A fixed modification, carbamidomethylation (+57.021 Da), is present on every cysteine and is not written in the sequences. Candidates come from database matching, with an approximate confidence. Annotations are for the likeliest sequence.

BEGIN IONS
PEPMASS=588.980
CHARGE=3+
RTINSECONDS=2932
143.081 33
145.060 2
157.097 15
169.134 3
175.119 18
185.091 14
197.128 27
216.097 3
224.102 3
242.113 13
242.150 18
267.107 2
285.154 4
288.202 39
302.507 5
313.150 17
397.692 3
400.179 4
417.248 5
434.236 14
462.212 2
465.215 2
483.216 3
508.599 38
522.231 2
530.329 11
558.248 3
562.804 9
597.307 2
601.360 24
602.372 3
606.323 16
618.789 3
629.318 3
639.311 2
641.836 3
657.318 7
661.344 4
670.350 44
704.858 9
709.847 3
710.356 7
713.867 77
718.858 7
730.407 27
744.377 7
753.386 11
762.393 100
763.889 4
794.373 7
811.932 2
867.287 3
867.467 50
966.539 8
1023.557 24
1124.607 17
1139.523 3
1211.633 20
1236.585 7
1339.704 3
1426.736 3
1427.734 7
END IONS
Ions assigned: 175.12 is y1+, 288.20 is y2+, 417.25 is y3+, 530.33 is y4+, 601.36 is y5+, 730.41 is y6+, 867.47 is y7+, 434.24 is y7++, 966.54 is y8+, 1023.56 is y9+, 1124.61 is y10+, 562.80 is y10++, 1211.63 is y11+, 606.32 is y11++, 641.84 is y12++, 1339.70 is y13+, 670.35 is y13++, 1426.74 is y14+, 713.87 is y14++, 762.39 is y15++, 508.60 is y15+++, 811.93 is y16++, 143.08 is b2+, 242.15 is b3+, 661.34 is y13-H2O++, 704.86 is y14-H2O++, 753.39 is y15-H2O++, 145.06 is internal SG, 157.10 is internal GV, 169.13 is internal VP-CO, 185.09 is internal PS, 197.13 is internal VP, 216.10 is internal SGA, 224.10 is internal PSG-H2O, 242.11 is internal PSG, 267.11 is internal HE, 313.15 is internal PSGA, 400.18 is internal PSGAS
Best hit: AAVPSGASTGVHEALELR
Probability correct: 99%
PTMs: none
Chemical formula: C75H125N23O26
Monoisotopic mass: 1763.9166 Da
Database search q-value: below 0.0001
Residues the ladder does not order: none

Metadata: The sample was sourced from Nasonia vitripennis. Cleavage enzyme: trypsin. The instrument was Q Exactive HF.